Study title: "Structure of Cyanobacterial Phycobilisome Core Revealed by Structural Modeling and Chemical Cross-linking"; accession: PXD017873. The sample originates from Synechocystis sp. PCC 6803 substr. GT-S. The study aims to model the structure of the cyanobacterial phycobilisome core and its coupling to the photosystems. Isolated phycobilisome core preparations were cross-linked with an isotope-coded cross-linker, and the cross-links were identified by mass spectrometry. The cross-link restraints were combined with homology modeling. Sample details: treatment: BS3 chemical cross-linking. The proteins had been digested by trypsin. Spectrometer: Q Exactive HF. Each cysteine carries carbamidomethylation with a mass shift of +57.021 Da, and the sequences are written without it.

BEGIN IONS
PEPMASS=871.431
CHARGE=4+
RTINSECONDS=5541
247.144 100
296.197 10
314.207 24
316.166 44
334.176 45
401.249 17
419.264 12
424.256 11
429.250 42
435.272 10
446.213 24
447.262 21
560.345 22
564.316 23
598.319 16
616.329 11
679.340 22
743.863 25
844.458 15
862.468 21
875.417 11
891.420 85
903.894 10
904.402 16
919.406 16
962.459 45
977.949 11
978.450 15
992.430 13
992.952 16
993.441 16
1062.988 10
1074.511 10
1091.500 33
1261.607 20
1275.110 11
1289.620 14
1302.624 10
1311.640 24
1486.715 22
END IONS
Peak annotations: none
Peptide call: not identified
Observed mass: 3481.695 Da